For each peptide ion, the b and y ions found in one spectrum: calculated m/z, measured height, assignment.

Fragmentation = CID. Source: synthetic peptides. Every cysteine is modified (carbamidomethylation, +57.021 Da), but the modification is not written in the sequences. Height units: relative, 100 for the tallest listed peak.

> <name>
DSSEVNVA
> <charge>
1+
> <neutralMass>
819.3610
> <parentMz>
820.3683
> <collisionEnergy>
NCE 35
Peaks
402.235 1.0 <y4>
419.141 1.0 <b4>
518.209 8.0 <b5>
618.309 2.0 <y6>
632.252 9.0 <b6>
731.321 100.0 <b7>

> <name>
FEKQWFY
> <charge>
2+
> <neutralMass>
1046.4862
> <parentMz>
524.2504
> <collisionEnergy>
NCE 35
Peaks
182.081 43.0 <y1>
267.140 1.0 <b4^2>
277.118 24.0 <b2>
329.150 29.0 <y2>
360.179 3.0 <b5^2>
405.213 3.0 <b3>
433.713 61.0 <b6^2>
450.716 7.0 <y6^2>
515.229 47.0 <y3>
533.272 8.0 <b4>
643.287 2.0 <y4>
719.351 31.0 <b5>
771.382 59.0 <y5>
866.420 100.0 <b6>
900.425 5.0 <y6>

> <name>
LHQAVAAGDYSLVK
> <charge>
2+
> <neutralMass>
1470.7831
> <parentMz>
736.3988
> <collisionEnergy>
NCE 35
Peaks
251.150 48.7 <b2>
359.265 8.1 <y3>
374.709 5.4 <b8^2>
379.209 37.8 <b3>
426.727 5.4 <y8^2>
432.222 2.7 <b9^2>
446.297 5.4 <y4>
450.246 21.6 <b4>
511.779 2.7 <y10^2>
549.314 48.7 <b5>
557.270 2.7 <b11^2>
609.361 21.6 <y5>
611.327 21.6 <y12^2>
613.812 8.1 <b12^2>
620.352 45.9 <b6>
663.346 13.5 <b13^2>
679.857 37.8 <y13^2>
691.389 40.6 <b7>
724.388 8.1 <y6>
748.410 51.4 <b8>
781.409 59.5 <y7>
852.446 43.2 <y8>
863.437 16.2 <b9>
923.483 100.0 <y9>
1022.552 64.8 <y10>
1026.500 13.5 <b10>
1093.589 64.8 <y11>
1221.647 91.9 <y12>
1226.616 5.4 <b12>
1325.685 10.8 <b13>

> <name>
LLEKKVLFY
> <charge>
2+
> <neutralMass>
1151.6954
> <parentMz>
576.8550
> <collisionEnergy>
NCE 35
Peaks
182.081 14.0 <y1>
227.175 53.0 <b2>
329.150 74.0 <y2>
356.218 15.0 <b3>
399.250 1.0 <y6^2>
412.784 5.0 <b7^2>
442.234 6.0 <y3>
463.771 41.0 <y7^2>
484.313 5.0 <b4>
486.318 66.0 <b8^2>
520.313 91.0 <y8^2>
541.302 4.0 <y4>
612.408 11.0 <b5>
669.397 36.0 <y5>
711.476 38.0 <b6>
797.492 55.0 <y6>
824.560 94.0 <b7>
926.535 100.0 <y7>
971.629 24.0 <b8>
1039.619 3.0 <y8>

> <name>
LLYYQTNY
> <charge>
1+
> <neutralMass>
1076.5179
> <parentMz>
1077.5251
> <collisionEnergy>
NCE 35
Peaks
390.239 17.0 <b3>
397.172 14.0 <y3>
525.230 57.0 <y4>
553.302 22.0 <b4>
681.361 87.0 <b5>
688.294 61.0 <y5>
782.408 66.0 <b6>
851.357 71.0 <y6>
896.451 100.0 <b7>
964.441 3.0 <y7>

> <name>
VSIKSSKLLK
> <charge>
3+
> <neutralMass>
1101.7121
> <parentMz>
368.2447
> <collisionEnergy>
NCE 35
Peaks
147.113 2.0 <y1>
187.108 7.0 <b2>
260.197 1.0 <y2>
338.224 2.0 <y6^2>
373.281 1.0 <y3>
402.271 8.0 <y7^2>
458.813 24.0 <y8^2>
478.811 2.0 <b9^2>
501.376 2.0 <y4>
502.329 100.0 <y9^2>
515.319 3.0 <b5>
675.440 4.0 <y6>

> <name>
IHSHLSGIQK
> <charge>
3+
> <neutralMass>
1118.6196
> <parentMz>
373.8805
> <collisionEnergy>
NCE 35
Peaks
147.113 12.0 <y1>
223.142 4.0 <y4^2>
238.124 8.0 <b4^2>
251.150 29.0 <b2>
266.658 3.0 <y5^2>
275.171 3.0 <y2>
294.666 19.0 <b5^2>
323.200 22.0 <y6^2>
338.182 24.0 <b3>
366.693 4.0 <b7^2>
388.255 3.0 <y3>
391.730 3.0 <y7^2>
423.235 12.0 <b8^2>
435.246 89.0 <y8^2>
445.277 28.0 <y4>
475.241 40.0 <b4>
487.264 15.0 <b9^2>
503.775 100.0 <y9^2>
532.309 57.0 <y5>
588.325 2.0 <b5>
645.393 12.0 <y6>
732.379 3.0 <b7>
782.452 2.0 <y7>
845.463 5.0 <b8>

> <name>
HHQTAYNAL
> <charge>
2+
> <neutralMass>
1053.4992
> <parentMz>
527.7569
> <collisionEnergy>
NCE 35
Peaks
203.139 4.0 <y2>
275.125 3.0 <b2>
317.182 4.0 <y3>
369.670 3.0 <b6^2>
403.184 2.0 <b3>
426.691 43.0 <b7^2>
462.210 100.0 <b8^2>
480.245 6.0 <y4>
504.231 6.0 <b4>
575.268 9.0 <b5>
738.332 11.0 <b6>
780.389 1.0 <y7>
852.375 9.0 <b7>
923.412 2.0 <b8>

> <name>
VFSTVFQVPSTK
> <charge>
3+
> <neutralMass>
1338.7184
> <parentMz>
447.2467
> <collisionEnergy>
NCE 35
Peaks
216.626 2.0 <y4^2>
247.144 2.0 <b2>
330.190 2.0 <y6^2>
403.724 5.0 <y7^2>
432.245 15.0 <y4>
435.224 100.0 <b4>
531.314 6.0 <y5>
534.292 6.0 <b5>
547.298 3.0 <y10^2>
659.372 3.0 <y6>
681.361 1.0 <b6>
809.419 5.0 <b7>

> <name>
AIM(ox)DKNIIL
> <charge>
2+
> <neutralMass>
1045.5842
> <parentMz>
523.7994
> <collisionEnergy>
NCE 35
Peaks
185.128 2.0 <b2>
245.186 11.0 <y2>
332.164 2.0 <b3>
401.710 23.0 <b7^2>
431.739 4.0 <y7^2>
458.252 100.0 <b8^2>
575.286 2.0 <b5>
689.329 2.0 <b6>
715.435 3.0 <y6>
802.413 64.0 <b7>
862.470 8.0 <y7>
915.497 18.0 <b8>

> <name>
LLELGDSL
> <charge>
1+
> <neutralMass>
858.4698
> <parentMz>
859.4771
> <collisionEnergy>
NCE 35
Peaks
334.161 1.0 <y3>
356.218 28.0 <b3>
391.182 3.0 <y4>
469.302 30.0 <b4>
504.266 76.0 <y5>
526.324 19.0 <b5>
633.309 53.0 <y6>
641.350 75.0 <b6>
728.383 100.0 <b7>
746.393 6.0 <y7>

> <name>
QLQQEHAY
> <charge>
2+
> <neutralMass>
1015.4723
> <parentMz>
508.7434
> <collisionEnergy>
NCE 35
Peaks
182.081 10.0 <y1>
242.150 10.0 <b2>
253.118 10.0 <y2>
370.208 20.0 <b3>
388.172 40.0 <y6^2>
390.177 40.0 <y3>
418.206 30.0 <b7^2>
519.220 60.0 <y4>
647.278 100.0 <y5>
775.337 30.0 <y6>

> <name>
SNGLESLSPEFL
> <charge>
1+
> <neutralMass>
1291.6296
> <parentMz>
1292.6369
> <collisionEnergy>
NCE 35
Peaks
501.230 12.0 <b5>
505.266 16.0 <y4>
588.262 5.0 <b6>
592.298 47.0 <y5>
701.346 24.0 <b7>
788.378 90.0 <b8>
792.414 6.0 <y7>
1014.474 25.0 <b10>
1091.562 14.0 <y10>
1161.542 100.0 <b11>